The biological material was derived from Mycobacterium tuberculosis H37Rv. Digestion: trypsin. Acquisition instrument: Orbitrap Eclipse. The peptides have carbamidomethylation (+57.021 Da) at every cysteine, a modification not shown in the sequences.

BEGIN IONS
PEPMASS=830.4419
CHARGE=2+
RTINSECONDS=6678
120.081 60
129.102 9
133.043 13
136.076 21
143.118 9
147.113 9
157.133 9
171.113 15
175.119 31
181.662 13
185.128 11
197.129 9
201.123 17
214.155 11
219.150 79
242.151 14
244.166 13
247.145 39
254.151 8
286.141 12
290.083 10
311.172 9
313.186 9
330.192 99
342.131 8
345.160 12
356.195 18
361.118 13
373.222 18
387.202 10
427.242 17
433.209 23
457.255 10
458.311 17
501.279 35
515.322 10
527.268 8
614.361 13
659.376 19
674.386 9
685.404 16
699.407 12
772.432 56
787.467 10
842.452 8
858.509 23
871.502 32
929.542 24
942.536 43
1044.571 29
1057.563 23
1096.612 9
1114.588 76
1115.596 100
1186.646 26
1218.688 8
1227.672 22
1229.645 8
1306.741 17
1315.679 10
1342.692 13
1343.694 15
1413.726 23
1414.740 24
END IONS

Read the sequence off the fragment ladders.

The precursor has m/z 830.4419 and charge 2+, which gives a neutral mass of 1658.869 Da.

y ladder, read from the C-terminal end, beginning with water plus a proton (19.018):
y1 175.119: +156.101 = R
y3 373.222: +198.103 = perhaps P + T (order unknown)
y(n) 501.279: +128.057 = perhaps Q, or A + G (order unknown)
y(n) 614.361: +113.082 = L/I
y(n) 685.404: +71.043 = A
y(n) 772.432: +87.028 = S
y(n) 871.502: +99.070 = V
y(n) 942.536: +71.034 = A
y(n) 1057.563: +115.027 = D
y(n) 1114.588: +57.025 = G
y(n) 1227.672: +113.084 = L/I
y(n) 1342.692: +115.020 = D
y(n) 1413.726: +71.034 = A
How far from the last y ion to MH+? 246.15 = perhaps F + V (order unknown)

The b-ion series, read from the N-terminus, with a start of 1.007 (one proton):
b2 247.145: +246.138 = perhaps F + V (order unknown)
b(n) 433.209: +186.064 = perhaps W, or A + D, or E + G (order unknown)

That gives (246.138 Da)ADLGDAVSAL(128.057 Da)(198.103 Da)R; these steps do not settle the rest. Any L could be I.

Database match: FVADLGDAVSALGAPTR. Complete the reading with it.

- FV: calculated 246.137, observed 246.138
- GA: calculated 128.059, observed 128.057
- PT: calculated 198.100, observed 198.103
Calculated mass 1658.863 Da; observed 1658.869 Da.

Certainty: 0.99
What each peak is: 1115.596 (y12 M+1); 219.150 (a2); 1114.588 (y12); 120.081 (imm(F)); 772.432 (y8); 942.536 (y10); 247.145 (b2); 501.279 (y5); 871.502 (y9); 175.119 (y1); 1414.740 (y15 M+1); 1413.726 (y15); 1057.563 (y11); 433.209 (b4); 1227.672 (y13); 373.222 (y3); 356.195 (y3-NH3); 427.242 (y9-H2O^2+); 685.404 (y7); 171.113 (internal VA); 1343.694 (y14 M+1); 242.151 (internal ALG); 614.361 (y6); 1342.692 (y14); 286.141 (internal VAD); 185.128 (internal AL); 157.133 (internal AL-CO); 313.186 (internal ALGA); 143.118 (internal VA-CO)